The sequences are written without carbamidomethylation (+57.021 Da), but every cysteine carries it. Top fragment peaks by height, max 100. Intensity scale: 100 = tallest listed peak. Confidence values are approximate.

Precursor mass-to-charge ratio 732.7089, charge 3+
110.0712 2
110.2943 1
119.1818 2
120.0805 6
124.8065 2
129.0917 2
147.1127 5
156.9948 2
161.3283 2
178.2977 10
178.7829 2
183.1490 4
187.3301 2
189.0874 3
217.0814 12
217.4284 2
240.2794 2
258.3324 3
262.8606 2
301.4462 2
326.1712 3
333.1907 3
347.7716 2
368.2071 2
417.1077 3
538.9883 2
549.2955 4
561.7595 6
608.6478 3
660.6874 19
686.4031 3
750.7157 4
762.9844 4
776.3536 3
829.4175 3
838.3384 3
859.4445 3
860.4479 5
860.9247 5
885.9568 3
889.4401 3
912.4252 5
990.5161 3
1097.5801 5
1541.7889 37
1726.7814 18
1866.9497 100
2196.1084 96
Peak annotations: 147.1127 is y1 +K, 1866.9497 is y16, 990.5161 is y17++ +I, 660.6874 is y17+++, 217.0814 is b2 +ES, 189.0874 is a2, 2196.1084 is precursor, 120.0805 is immonium F
Matches:
* ESISQSNYPMVNSVFIPRK: 60%
* other: 40%
Observed mass: 2195.105 Da

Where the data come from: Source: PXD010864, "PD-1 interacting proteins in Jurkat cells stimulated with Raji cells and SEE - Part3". Sample organism: Homo sapiens. The protease here was trypsin. These spectra were measured on Orbitrap Fusion Lumos. Note that fragments of known charge are reported as if singly charged.